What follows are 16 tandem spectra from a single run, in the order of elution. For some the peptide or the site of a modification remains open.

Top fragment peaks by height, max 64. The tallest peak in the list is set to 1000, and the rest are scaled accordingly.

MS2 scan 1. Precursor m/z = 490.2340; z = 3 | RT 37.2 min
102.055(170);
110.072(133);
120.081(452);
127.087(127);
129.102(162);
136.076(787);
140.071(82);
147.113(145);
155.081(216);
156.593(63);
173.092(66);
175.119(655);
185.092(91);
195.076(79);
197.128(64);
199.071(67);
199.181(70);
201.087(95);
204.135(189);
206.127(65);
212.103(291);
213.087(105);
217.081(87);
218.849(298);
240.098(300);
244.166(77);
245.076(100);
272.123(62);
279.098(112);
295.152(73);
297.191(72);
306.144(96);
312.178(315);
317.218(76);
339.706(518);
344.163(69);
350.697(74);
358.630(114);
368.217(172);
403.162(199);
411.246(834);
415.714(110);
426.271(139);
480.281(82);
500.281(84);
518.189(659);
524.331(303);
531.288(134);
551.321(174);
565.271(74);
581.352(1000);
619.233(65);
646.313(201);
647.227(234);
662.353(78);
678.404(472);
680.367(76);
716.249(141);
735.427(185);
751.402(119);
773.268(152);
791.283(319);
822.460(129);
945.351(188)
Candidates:
1. QEYD[-18.0106]ESGPGIVHR: about even, 55%
2. QEYDE[-18.0106]SGPGIVHR: less likely, 25%
3. QE[-18.0106]YDESGPGIVHR: less likely, 10%
Too few site-determining ions to place the modification firmly.
Fragment matches, taking the likeliest candidate:
581.352,y5
411.246,y3
136.076,Y immonium
518.189,b4
175.119,y1
339.706,y6^2
678.404,y6
791.283,b7
312.178,y2
524.331,y4
240.098,b2-18
212.103,int(GPG)
647.227,b5
155.081,int(GP)
403.162,b3-18
945.351,b9
735.427,y7
368.217,y7^2
102.055,E immonium
773.268,b7-18
716.249,b6-18
110.072,H immonium
822.460,y8
127.087,int(GP-28)
217.081,int(ES)
295.152,y2-17
199.071,int(ES-18)
206.127,y3^2
619.233,a5
156.593,y2^2

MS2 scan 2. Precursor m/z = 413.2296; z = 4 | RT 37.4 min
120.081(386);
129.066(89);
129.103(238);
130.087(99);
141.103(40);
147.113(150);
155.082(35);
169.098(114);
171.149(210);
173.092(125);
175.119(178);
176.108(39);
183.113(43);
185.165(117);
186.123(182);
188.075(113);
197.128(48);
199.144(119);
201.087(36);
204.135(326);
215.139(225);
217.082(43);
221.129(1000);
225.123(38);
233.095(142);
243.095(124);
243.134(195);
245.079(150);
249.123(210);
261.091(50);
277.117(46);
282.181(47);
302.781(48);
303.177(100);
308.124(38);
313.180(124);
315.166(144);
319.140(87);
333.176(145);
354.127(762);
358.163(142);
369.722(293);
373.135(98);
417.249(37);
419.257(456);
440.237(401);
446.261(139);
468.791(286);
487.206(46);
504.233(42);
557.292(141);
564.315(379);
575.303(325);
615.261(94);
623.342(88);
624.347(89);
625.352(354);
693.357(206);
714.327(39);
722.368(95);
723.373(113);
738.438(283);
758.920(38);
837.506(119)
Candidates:
1. LEDEQVVVLK[+57.0215]HQR: more likely than not, 75%
Fragment matches:
419.257,y6^2
440.237,y3
625.352,y4
369.722,y5^2
468.791,y7^2
738.438,y5
215.139,a2
243.134,b2
175.119,y1
358.163,b3
313.180,y4^2
837.506,y6
303.177,y2
373.135,int(DEQ)
615.261,b5
487.206,b4
714.327,b6
225.123,b2-18

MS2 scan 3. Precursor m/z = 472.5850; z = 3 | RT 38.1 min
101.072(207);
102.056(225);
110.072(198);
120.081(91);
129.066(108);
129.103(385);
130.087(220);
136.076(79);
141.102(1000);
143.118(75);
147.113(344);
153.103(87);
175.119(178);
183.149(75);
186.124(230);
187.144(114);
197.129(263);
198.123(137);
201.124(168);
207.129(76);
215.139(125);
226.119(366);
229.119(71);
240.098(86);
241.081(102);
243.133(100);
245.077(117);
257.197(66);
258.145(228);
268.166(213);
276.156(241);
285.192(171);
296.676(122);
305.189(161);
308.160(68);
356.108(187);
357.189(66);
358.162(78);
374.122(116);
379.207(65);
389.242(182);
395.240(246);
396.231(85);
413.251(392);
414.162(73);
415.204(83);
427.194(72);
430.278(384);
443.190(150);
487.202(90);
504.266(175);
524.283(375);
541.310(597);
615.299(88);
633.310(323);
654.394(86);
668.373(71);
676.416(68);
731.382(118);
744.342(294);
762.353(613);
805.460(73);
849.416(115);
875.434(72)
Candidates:
1. [+57.0215]-KVQQIEEDLEK: more likely than not, 65%
2. K[+57.0215]VQQIEEDLEK: less likely, 20%
Too few site-determining ions to place the modification firmly.
Protein match: Tropomyosin-2 (Tm2, P09491)
Fragment matches, taking the likeliest candidate:
762.353,y6
541.310,b4
413.251,b3
129.103,y1-18
524.283,b4-17
147.113,y1
633.310,y5
744.342,y6-18
395.240,b3-18
276.156,y2
186.124,b1
258.145,y2-18
102.056,E immonium
130.087,y1-17
268.166,b2-17
101.072,Q immonium
356.108,int(EED-18)
389.242,y3
504.266,y4
285.192,b2
201.124,int(DL-28)
198.123,b3-18^2
215.139,int(IE-28)
245.077,int(ED)
374.122,int(EED)
243.133,int(IE)
487.202,int(IEED)
615.299,y5-18
654.394,b5
358.162,int(EDL)
207.129,b3^2
875.434,y7
229.119,int(DL)
257.197,a2

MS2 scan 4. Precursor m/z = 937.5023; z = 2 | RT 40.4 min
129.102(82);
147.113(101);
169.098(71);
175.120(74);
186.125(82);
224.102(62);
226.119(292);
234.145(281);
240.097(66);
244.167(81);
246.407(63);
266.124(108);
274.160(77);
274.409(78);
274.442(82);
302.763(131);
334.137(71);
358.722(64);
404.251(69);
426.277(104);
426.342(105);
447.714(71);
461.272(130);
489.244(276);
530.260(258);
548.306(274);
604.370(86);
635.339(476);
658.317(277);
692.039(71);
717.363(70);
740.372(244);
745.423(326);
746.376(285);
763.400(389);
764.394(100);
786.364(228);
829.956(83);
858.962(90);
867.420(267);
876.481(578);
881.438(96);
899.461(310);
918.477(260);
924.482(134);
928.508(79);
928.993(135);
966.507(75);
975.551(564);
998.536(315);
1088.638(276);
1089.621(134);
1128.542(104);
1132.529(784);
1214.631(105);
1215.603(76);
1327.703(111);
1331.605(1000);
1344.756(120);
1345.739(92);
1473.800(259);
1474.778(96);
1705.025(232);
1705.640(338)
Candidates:
1. GTGK[+57.0215]EQQIVIQSSGGLSK: about even, 60%
2. [+57.0215]-GTGKEQQIVIQSSGGLSK: less likely, 10%
Too few site-determining ions to place the modification firmly.
Fragment matches, taking the likeliest candidate:
876.481,y9
975.551,y10
635.339,y7
763.400,y8
998.536,b9
899.461,b8
746.376,y8-17
234.145,y2
658.317,b6
1088.638,y11
548.306,y6
1473.800,y14
530.260,b5
786.364,b7
928.993,prec-17^2
461.272,y5
1344.756,y13
147.113,y1
764.394,b15^2
881.438,b8-18
829.956,y15^2
129.102,y1-18
928.508,prec-18^2
404.251,y4

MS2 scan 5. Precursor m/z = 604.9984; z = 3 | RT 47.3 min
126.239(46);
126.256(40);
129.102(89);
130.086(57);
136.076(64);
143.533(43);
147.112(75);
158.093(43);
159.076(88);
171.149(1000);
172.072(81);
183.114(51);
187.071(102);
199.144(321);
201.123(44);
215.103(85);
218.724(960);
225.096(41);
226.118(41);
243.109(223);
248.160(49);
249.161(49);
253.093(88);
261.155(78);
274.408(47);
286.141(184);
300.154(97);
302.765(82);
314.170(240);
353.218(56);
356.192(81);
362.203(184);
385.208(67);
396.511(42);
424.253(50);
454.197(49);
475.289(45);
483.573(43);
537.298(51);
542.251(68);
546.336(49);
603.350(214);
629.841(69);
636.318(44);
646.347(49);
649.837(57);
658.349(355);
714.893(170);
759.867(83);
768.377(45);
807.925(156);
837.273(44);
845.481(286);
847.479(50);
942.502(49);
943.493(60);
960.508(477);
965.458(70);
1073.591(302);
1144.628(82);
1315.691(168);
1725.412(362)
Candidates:
1. VVDALGNAIDGK[+57.0215]GAINTK: more likely than not, 75%
Fragment matches:
171.149,a2
960.508,y9
658.349,y13^2
199.144,b2
1073.591,y10
845.481,y8
314.170,b3
243.109,int(GNA)
603.350,y6
362.203,y3
286.141,int(VDA)
714.893,y14^2
1315.691,y13
807.925,y16^2
187.071,int(DA)
300.154,int(DAL)
129.102,y1-18
159.076,int(DA-28)
215.103,int(VD)
1144.628,y11
172.072,int(GN)
356.192,int(ALGN)
147.112,y1
629.841,y12^2
385.208,b4
943.493,y9-17
649.837,y13-17^2
130.086,y1-17
537.298,y10^2
248.160,y2
942.502,y9-18
475.289,y4

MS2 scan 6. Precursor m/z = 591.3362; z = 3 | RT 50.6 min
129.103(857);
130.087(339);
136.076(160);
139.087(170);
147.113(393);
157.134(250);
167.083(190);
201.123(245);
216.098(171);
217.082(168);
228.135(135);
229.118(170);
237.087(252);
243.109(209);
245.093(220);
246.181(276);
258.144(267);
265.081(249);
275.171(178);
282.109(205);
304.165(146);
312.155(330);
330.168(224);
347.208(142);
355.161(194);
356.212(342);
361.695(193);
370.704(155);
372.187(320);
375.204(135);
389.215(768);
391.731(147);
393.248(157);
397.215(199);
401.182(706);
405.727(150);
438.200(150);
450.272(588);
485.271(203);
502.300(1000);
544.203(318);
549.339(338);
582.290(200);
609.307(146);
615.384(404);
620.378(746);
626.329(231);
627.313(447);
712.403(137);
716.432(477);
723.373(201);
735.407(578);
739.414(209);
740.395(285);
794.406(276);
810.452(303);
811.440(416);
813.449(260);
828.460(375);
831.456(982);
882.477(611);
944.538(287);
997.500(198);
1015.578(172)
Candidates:
1. QTGK[+57.0215]TALAIDTIINQK: more likely than not, 65%
Fragment matches:
502.300,y4
831.456,y7
129.103,y1-18
389.215,y3
716.432,y6
627.313,b6-17
811.440,b8-17
615.384,y5
147.113,y1
828.460,b8
130.087,y1-17
312.155,int(IDT-18)
372.187,y3-17
810.452,b8-18
944.538,y8
740.395,b7-17
258.144,y2-17
813.449,b15^2
201.123,int(ID-28)
626.329,b6-18
330.168,int(IDT)
243.109,int(NQ)
739.414,b7-18
485.271,y4-17
275.171,y2
1015.578,y9
229.118,int(ID)
217.082,int(DT)
370.704,b7-17^2
405.727,b8-18^2
228.135,int(IN)

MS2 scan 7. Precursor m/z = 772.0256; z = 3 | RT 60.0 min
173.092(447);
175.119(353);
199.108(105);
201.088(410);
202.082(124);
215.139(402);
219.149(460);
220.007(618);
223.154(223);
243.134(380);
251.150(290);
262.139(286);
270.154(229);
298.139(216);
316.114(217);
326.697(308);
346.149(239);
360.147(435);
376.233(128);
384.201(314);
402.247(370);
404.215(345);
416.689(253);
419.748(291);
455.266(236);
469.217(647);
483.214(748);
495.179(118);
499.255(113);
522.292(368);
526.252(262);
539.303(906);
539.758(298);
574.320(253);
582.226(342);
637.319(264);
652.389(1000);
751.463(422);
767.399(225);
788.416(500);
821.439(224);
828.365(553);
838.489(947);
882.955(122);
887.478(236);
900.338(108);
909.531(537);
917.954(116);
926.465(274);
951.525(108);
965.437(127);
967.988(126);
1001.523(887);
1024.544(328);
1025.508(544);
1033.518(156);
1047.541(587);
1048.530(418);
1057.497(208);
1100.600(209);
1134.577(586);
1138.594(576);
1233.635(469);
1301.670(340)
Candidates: no reliable match

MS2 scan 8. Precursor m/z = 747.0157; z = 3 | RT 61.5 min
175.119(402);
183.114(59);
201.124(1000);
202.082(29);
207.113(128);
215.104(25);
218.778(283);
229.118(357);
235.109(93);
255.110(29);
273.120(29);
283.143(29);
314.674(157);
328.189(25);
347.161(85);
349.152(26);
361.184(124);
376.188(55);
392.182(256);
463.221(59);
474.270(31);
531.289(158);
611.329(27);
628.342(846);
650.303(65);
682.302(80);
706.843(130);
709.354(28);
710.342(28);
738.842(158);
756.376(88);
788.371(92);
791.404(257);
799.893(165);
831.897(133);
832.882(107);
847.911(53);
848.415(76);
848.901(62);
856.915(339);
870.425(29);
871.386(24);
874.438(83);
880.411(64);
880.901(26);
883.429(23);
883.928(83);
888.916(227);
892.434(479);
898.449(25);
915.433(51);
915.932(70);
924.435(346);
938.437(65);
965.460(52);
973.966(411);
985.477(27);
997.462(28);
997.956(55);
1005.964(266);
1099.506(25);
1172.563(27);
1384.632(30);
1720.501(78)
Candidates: no peptide assigned

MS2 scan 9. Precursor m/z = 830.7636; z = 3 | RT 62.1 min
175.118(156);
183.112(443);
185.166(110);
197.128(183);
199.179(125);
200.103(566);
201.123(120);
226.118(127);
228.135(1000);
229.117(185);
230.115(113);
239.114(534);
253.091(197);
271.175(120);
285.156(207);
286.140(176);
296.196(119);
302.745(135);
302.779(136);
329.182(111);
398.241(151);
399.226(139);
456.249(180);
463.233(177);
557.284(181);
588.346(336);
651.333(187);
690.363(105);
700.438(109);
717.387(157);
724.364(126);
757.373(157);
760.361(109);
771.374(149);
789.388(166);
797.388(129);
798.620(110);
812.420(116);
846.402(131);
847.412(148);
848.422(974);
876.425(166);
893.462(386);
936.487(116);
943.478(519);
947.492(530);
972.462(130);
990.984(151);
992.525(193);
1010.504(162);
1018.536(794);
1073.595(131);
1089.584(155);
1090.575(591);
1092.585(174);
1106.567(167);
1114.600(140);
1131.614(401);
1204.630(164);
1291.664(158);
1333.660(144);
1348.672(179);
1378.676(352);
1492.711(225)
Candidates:
1. GAVIGIDLGTTNSC[+57.0215]LAVMEGK[+57.0215]QAK: more likely than not, 70%
Fragment matches:
228.135,b3
848.422,y7
1018.536,y9
947.492,y8
1131.614,y10
1378.676,y12
588.346,y5
1492.711,y13
286.140,int(GID)
876.425,y16^2
1291.664,y11
717.387,y6
398.241,b5
1114.600,y10-17
399.226,int(IGID)
797.388,y14^2
201.123,y2-17
329.182,y3-17

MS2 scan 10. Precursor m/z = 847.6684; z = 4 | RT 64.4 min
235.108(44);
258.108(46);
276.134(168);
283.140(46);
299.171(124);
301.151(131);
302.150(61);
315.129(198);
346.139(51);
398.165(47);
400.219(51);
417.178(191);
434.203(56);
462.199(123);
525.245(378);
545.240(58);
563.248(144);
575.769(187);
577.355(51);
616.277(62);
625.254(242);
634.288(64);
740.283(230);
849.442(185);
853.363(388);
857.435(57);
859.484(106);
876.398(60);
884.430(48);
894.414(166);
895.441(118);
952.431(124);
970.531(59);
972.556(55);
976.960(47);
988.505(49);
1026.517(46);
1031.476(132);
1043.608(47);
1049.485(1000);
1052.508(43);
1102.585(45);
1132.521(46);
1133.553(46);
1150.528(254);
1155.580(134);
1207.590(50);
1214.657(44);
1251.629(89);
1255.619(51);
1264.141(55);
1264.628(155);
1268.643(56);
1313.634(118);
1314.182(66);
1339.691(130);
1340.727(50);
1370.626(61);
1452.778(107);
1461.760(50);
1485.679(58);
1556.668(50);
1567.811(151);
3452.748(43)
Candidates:
1. GAADFTAQVIVLNHPGQIANGYTPVLDC[+57.0215]HTAH: highly likely, 90%
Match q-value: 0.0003
Fragment matches:
1049.485,y9
853.363,y7
525.245,y9^2
1150.528,y10
625.254,y5
740.283,y6
315.129,b4
575.769,y10^2
563.248,b6
1031.476,y9-18
301.151,int(TAQ)
952.431,y8
299.171,int(AQV)
462.199,b5
634.288,b7
616.277,b7-18
1370.626,y12
545.240,b6-18
434.203,a5
1264.141,y23^2
400.219,int(TAQV)
1255.619,y23-17^2
1207.590,y22^2
1132.521,y10-18
283.140,int(PGQ)
258.108,int(AAD)

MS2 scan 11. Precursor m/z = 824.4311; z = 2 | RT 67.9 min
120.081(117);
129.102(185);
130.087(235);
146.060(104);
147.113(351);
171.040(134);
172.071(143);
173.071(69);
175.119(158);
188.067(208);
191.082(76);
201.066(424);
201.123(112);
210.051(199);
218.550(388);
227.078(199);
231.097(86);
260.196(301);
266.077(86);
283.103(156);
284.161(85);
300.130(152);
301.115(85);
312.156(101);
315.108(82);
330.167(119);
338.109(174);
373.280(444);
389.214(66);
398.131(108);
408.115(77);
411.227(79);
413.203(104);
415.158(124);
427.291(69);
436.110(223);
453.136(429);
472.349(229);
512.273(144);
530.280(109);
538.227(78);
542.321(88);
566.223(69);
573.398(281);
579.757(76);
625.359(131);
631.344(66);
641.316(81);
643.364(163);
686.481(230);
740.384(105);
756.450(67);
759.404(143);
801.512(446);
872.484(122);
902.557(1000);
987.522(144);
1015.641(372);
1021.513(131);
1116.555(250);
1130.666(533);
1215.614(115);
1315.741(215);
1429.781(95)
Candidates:
1. W[+31.9898]NGQDLTDLTVLIK: highly likely, 90%
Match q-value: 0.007; Protein match: Aconitate hydratase, mitochondrial (mAcon1, Q9VIE8)
Fragment matches:
902.557,y8
1130.666,y10
801.512,y7
373.280,y3
1015.641,y9
147.113,y1
260.196,y2
573.398,y5
130.087,y1-17
686.481,y6
472.349,y4
1315.741,y12
129.102,y1-18
300.130,int(NGQ)
172.071,int(NG)
415.158,int(NGQD)
330.167,int(DLT)
201.123,int(TV)
312.156,int(DLT-18)
1429.781,y13
301.115,int(GQD)
315.108,b2-18
191.082,a1
427.291,int(LTVL)

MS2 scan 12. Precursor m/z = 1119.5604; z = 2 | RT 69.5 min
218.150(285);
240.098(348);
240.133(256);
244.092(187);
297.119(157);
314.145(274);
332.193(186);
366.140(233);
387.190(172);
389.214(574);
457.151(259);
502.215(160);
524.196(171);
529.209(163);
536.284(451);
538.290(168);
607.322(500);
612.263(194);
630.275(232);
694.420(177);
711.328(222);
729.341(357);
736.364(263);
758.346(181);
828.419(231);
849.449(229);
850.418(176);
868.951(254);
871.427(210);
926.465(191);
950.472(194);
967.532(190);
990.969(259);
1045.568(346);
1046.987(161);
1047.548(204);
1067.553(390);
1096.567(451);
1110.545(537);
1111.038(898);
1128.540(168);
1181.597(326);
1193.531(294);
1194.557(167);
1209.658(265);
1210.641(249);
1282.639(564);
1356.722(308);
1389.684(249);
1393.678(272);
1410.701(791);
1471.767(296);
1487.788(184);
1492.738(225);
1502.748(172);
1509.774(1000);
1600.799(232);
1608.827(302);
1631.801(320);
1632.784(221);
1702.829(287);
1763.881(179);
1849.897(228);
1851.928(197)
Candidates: none found

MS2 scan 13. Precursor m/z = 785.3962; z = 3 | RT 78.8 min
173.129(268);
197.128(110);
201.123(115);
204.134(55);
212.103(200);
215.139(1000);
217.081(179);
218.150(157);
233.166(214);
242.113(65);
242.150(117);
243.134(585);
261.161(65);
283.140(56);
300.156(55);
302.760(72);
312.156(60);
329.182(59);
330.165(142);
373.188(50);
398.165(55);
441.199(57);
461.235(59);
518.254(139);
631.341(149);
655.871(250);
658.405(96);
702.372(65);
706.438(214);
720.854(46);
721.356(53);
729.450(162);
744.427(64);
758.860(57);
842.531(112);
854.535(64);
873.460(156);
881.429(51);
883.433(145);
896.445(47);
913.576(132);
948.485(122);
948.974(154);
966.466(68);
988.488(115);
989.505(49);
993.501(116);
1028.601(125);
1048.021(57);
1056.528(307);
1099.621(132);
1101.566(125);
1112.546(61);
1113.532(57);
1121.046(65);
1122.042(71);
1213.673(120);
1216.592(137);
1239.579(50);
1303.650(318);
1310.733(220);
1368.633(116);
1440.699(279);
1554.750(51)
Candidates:
1. LESELQTLHSDLDELLNE[+57.0215]AK: about even, 50%
2. LESELQTLHSDLDELLNEAK[+57.0215]: less likely, 10%
Too few site-determining ions to place the modification firmly.
Fragment matches, taking the likeliest candidate:
215.139,a2
243.134,b2
1303.650,y11
1056.528,y18^2
1440.699,y12
217.081,int(ES)
218.150,y2
873.460,y7
631.341,y5
883.433,y15-17^2
330.165,b3
518.254,y4
1216.592,y10
1101.566,y9
948.485,y16^2
242.150,int(LQ)
201.123,y2-17
988.488,y8
1121.046,y19^2
744.427,y6
1112.546,y19-17^2
312.156,b3-18
1048.021,y18-17^2
441.199,b4-18
721.356,y12^2+i
720.854,y12^2

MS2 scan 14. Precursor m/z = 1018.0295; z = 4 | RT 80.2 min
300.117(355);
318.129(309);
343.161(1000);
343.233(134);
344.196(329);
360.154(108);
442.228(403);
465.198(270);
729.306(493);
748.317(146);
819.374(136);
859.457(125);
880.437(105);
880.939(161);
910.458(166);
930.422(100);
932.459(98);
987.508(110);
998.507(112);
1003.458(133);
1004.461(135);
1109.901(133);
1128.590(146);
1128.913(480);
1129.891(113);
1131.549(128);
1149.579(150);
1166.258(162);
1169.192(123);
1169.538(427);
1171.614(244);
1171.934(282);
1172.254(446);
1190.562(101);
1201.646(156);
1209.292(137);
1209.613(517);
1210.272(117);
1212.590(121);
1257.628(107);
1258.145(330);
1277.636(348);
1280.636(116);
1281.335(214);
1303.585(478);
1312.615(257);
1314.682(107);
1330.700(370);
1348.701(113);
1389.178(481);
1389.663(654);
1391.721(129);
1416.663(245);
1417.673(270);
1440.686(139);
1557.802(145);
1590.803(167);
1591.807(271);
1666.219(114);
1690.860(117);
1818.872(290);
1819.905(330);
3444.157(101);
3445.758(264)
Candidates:
1. ADLEETGRVLSIGDGIARVYGLNNIQADEMVEFSSGLK picked at isotope +2: less likely, 20%
2. ADLEETGRVLSIGDGIARVYGLN[+0.9840]NIQADEMVEFSSGLK picked at isotope +1: less likely, 15%
3. ADLEETGRVLSIGDGIARVYGLNN[+0.9840]IQADEMVEFSSGLK picked at isotope +1: less likely, 10%
The 1 Da shift has two readings: isotope or deamidation.
Fragment matches, taking the likeliest candidate:
1277.636,y23^2
1819.905,y34^2
1312.615,y12
1171.614,b11
1440.686,y13
1212.590,y22-17^2
1257.628,b24^2

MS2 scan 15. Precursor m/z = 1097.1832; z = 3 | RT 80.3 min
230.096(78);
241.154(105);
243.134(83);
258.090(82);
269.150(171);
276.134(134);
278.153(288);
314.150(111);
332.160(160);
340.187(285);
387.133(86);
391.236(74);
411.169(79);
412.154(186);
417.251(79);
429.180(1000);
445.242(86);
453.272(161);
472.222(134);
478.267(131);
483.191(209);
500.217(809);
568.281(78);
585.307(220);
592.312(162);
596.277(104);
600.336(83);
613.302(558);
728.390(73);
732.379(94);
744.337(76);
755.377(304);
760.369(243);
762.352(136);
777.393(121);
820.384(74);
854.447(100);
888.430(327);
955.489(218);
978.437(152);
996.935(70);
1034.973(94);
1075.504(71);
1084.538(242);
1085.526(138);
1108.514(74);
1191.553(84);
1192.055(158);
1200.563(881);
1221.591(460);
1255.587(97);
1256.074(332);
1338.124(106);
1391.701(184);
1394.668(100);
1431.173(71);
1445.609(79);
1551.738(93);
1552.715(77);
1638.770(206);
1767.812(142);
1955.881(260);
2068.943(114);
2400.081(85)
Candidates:
1. C[+57.0215]PELLFQPSFLGM[+15.9949]EAC[+57.0215]GIHETTYNSIMK: about even, 40%
Fragment matches:
500.217,b4
613.302,b5
888.430,b7
755.377,y6
278.153,y2
340.187,int(PEL)
760.369,b6
585.307,a5
592.312,y5
453.272,int(PELL)
332.160,int(PSF)
472.222,a4
478.267,y4
314.150,int(PSF-18)
732.379,a6
445.242,int(PSFL)
387.133,b3
600.336,int(PELLF)
258.090,b2
230.096,a2
391.236,y3

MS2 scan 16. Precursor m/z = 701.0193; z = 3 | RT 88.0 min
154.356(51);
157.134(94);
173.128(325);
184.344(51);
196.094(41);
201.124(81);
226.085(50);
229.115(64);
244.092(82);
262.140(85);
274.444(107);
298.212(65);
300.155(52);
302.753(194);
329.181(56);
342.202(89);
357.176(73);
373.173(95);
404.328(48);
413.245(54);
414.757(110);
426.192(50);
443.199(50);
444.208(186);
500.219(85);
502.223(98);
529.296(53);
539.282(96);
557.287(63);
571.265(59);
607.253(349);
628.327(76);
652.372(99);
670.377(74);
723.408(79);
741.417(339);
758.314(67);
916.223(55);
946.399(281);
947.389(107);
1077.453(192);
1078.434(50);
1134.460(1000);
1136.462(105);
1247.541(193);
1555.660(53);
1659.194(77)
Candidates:
1. SLQDIIAILGMD[-18.0106]ELSEEDK: more likely than not, 65%
2. SLQDIIAILGMDE[-18.0106]LSEEDK: less likely, 20%
Too few site-determining ions to place the modification firmly.
Fragment matches, taking the likeliest candidate:
1134.460,y10
607.253,y5
741.417,b7
173.128,a2
946.399,y8
1247.541,y11
1077.453,y9
444.208,b4
652.372,b6-18
502.223,y4-18
539.282,b5-18
373.173,y3-18
342.202,int(DII)
262.140,y2
244.092,int(QD)
201.124,b2
723.408,b7-18
670.377,b6
357.176,int(LQD)
298.212,int(IIA)
557.287,b5
329.181,b3
529.296,a5
426.192,b4-18
196.094,y3^2

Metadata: The origin of the sample is Drosophila melanogaster. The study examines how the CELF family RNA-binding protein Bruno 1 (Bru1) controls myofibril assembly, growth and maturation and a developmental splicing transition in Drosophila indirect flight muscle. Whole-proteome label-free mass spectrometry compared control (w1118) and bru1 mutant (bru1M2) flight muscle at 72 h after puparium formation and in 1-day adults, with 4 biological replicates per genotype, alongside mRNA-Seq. Experimental condition: material: flight muscle. Digestion enzyme: trypsin. Mass spectrometer: Q Exactive HF. Fragmentation method: HCD.